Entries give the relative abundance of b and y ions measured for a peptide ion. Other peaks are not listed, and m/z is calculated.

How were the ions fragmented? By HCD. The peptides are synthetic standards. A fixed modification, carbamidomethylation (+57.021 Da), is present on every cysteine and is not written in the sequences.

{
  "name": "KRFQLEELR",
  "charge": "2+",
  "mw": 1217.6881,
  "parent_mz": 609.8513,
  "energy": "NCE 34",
  "mz_array": [175.12,285.20,288.20,401.73,417.25,432.27,466.25,522.80,545.80,546.29,560.33,659.37,673.41,787.43,802.46,931.50,934.50,1044.58],
  "intensity_array": [600,100,1000,20,150,30,70,40,120,100,40,90,40,90,170,450,330,70],
  "ion": ["y1","b2","y2","b6(2+)","y3","b3","b7(2+)","b8(2+)","y8(2+)","y4","b4","y5","b5","y6","b6","b7","y7","b8"]
}

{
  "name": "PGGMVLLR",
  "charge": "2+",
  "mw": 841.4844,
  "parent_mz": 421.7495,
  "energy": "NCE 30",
  "mz_array": [155.08,175.12,212.10,288.20,343.14,401.29,442.21,500.36,555.30,631.40,688.42,745.44],
  "intensity_array": [100,80,90,30,50,100,30,110,20,50,280,1000],
  "ion": ["b2","y1","b3","y2","b4","y3","b5","y4","b6","y5","y6","y7"]
}

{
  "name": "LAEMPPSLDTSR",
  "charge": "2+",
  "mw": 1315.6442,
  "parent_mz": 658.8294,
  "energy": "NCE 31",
  "mz_array": [175.12,185.13,314.17,363.20,388.20,436.73,445.21,478.23,502.25,591.31,678.34,775.39,872.45,1003.49,1132.53,1203.57],
  "intensity_array": [20,340,500,90,100,870,40,30,20,20,50,260,1000,110,60,30],
  "ion": ["y1","b2","b3","y3","y7(2+)","y8(2+)","b4","y4","y9(2+)","y5","y6","y7","y8","y9","y10","y11"]
}

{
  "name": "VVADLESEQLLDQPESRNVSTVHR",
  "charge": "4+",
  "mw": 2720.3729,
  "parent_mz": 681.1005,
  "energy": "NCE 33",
  "mz_array": [175.12,199.14,385.21,427.89,498.29,512.29,528.29,592.81,599.33,627.33,641.34,705.37,714.37,762.88,812.44,819.42,843.41,875.96,939.99,971.47,1004.51,1048.03,1084.55,1112.55,1169.09],
  "intensity_array": [250,280,70,30,50,30,230,40,130,110,920,1000,60,930,60,820,70,480,130,150,140,220,50,80,30],
  "ion": ["y1","b2","b4","y11(3+)","b5","y4","y9(2+)","y10(2+)","y5","b6","y11(2+)","y12(2+)","b7","y13(2+)","y7","y14(2+)","b8","y15(2+)","y16(2+)","b9","y17(2+)","y18(2+)","b10","y19(2+)","y20(2+)"]
}

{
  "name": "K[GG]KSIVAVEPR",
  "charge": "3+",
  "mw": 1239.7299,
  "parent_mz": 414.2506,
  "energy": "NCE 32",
  "mz_array": [175.12,250.65,272.17,371.24,401.21,458.27,499.80,500.28,571.32,670.39,741.46,783.47,870.50,998.60],
  "intensity_array": [110,30,1000,110,250,50,10,450,890,150,60,10,60,10],
  "ion": ["y1","y4(2+)","y2","b2","y3","b3","y9(2+)","y4","y5","y6","b6","y7","y8","y9"]
}

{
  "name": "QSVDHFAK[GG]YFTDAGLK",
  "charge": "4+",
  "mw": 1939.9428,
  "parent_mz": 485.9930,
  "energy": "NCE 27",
  "mz_array": [147.11,159.11,194.63,216.10,260.20,302.67,317.22,376.20,388.26,457.73,503.28,567.25,575.96,578.80,604.33,614.32,751.40,785.36,813.90,914.46],
  "intensity_array": [270,30,30,50,90,60,230,40,440,40,740,40,40,80,1000,80,400,210,40,210],
  "ion": ["y1","y3(2+)","y4(2+)","b2","y2","y6(2+)","y3","y7(2+)","y4","y8(2+)","y5","b5","y14(3+)","y9(2+)","y6","y10(2+)","y7","b7","y13(2+)","y8"]
}

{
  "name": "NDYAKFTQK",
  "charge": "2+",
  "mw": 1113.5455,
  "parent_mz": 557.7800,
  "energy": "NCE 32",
  "mz_array": [147.11,230.08,275.17,326.19,361.71,376.22,393.14,443.25,464.18,500.76,523.29,592.27,651.38,722.42,739.34,840.39,885.48,968.45,1000.51],
  "intensity_array": [510,1000,130,40,60,320,590,590,150,500,610,20,460,710,120,100,500,60,120],
  "ion": ["y1","b2","y2","y5(2+)","y6(2+)","y3","b3","y7(2+)","b4","y8(2+)","y4","b5","y5","y6","b6","b7","y7","b8","y8"]
}

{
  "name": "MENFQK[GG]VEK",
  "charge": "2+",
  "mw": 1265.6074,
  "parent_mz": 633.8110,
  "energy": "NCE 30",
  "mz_array": [147.11,261.09,276.16,375.13,375.22,446.75,503.77,522.20,568.29,617.36,650.26,745.42,892.49,991.47,1006.53,1120.51,1135.57],
  "intensity_array": [290,820,250,380,220,110,160,90,110,470,50,460,550,50,1000,40,300],
  "ion": ["y1","b2","y2","b3","y3","y6(2+)","y7(2+)","b4","y8(2+)","y4","b5","y5","y6","b7","y7","b8","y8"]
}

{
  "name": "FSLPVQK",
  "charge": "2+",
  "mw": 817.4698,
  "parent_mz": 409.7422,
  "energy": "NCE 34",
  "mz_array": [147.11,235.11,236.15,275.17,292.69,374.24,471.29,584.38,671.41],
  "intensity_array": [70,190,70,320,10,110,1000,220,250],
  "ion": ["y1","b2","y4(2+)","y2","y5(2+)","y3","y4","y5","y6"]
}